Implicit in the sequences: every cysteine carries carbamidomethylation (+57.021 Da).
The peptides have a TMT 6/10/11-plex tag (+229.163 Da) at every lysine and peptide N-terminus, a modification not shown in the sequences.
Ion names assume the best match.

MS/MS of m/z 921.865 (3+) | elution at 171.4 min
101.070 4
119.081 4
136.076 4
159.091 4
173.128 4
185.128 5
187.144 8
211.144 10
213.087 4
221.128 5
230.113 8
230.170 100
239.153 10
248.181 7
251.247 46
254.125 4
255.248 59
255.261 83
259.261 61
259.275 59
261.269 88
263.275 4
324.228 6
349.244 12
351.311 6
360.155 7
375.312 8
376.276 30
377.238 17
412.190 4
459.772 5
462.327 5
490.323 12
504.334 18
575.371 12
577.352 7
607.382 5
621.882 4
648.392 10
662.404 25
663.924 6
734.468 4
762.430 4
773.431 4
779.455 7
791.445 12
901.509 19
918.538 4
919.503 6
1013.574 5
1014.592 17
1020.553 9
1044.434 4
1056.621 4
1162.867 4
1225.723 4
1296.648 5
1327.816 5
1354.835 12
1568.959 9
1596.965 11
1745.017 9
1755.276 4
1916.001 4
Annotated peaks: 376.276 -> y1, 504.334 -> y2, 575.371 -> y3, 662.404 -> y4, 791.445 -> y5, 919.503 -> y6, 1020.553 -> y7, 377.238 -> b1, 490.323 -> b2, 577.352 -> b3, 648.392 -> b4, 762.430 -> b5, 918.538 -> b6, 459.772 -> b6^2, 1354.835 -> b10, 734.468 -> b11^2, 1596.965 -> b12, 773.431 -> y5-H2O, 901.509 -> b6-NH3, 1014.592 -> b7-NH3, 349.244 -> a1, 462.327 -> a2, 324.228 -> internal-LPL, 101.070 -> Q immonium, 230.170 -> tag ion
Sequence: FISANRLPLIIEFTQESAQK [secure, 99%]
Molecular formula: C121[13C]8H209N29[15N]2O35; Calculated mass: 2762.5736 Da; Share of listed intensity explained: 39%; Backbone bonds with an ion: 16 of 19; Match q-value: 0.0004; Observed mass: 2762.573 Da; Residues the ladder does not order: L7-I10

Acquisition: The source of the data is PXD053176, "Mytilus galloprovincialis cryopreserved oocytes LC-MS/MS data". In terms of species, the sample is from Mytilus galloprovincialis. Sample conditions: material: oocytes; multiplexed conditions: seawater control, DMSO 1.5 M, ethylene glycol 1.5 M, each cryoprotectant with flash freezing or monitored slow freezing; fraction: 8. The protease used was trypsin. Spectra were acquired on LTQ Orbitrap Elite.